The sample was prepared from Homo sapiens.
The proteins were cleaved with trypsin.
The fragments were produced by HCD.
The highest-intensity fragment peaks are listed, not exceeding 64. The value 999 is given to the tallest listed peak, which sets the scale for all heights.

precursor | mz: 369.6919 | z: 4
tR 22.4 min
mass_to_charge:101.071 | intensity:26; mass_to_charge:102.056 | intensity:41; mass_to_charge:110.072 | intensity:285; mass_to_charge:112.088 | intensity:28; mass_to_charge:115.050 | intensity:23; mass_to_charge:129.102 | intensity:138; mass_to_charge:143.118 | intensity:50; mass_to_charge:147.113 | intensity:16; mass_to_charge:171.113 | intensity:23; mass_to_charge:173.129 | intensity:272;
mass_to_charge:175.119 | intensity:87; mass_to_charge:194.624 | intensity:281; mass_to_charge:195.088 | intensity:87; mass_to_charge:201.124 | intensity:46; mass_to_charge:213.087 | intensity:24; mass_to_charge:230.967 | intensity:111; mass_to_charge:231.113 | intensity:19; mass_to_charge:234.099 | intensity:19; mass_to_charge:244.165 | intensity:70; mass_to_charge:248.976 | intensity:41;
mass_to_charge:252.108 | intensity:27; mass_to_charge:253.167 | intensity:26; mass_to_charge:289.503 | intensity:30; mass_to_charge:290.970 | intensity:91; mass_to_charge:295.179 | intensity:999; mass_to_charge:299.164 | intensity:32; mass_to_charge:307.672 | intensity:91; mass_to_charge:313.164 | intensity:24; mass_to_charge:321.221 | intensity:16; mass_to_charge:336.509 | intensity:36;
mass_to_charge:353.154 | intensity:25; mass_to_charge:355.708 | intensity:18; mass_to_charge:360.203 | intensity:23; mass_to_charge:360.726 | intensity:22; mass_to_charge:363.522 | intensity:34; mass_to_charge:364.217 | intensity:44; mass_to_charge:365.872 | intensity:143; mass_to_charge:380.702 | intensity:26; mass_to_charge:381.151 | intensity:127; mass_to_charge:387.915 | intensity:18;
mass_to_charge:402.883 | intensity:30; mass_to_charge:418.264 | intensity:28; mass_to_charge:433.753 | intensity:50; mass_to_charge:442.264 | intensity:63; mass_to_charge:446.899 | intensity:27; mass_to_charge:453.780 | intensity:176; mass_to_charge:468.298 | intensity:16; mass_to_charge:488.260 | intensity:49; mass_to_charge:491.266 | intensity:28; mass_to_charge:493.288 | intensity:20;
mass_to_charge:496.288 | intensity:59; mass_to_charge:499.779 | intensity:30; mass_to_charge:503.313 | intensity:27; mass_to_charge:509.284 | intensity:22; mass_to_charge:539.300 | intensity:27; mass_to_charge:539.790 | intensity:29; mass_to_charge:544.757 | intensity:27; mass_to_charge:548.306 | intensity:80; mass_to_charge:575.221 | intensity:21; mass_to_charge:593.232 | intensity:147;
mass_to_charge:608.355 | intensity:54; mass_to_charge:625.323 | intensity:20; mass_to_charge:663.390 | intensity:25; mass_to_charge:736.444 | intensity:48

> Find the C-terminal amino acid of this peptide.
Arginine, symbol R.

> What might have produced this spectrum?
  HGGEPDLRPEGRR, 99%

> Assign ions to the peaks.
175.119 y1 | 194.624 y3++ | 307.672 y5++ | 442.264 y7++ | 295.179 y7+++ | 499.779 y8++ | 548.306 y9++ | 365.872 y9+++ | 446.899 y12+++ | 195.088 b2 | 252.108 b3 | 381.151 b4 | 593.232 b6 | 544.757 b10++ | 433.753 y7-NH3++ | 491.266 y8-NH3++ | 539.300 y9-H2O++ | 539.790 y9-NH3++ | 234.099 b3-H2O | 575.221 b6-H2O | 353.154 a4 | 115.050 GG internal | 213.087 PD internal | 496.288 LRPE internal | 102.056 imm E | 110.072 imm H | 112.088 imm R-NH3

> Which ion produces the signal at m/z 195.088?
Ion: b2. m/z: 195.088. Corresponds to the first 2 residues (HG), charge 1+.

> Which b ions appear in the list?
b2, b3, b4, b6 and b10.

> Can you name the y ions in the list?
y1, y3, y5, y7, y8, y9 and y12.

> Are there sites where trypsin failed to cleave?
1 missed: after R12.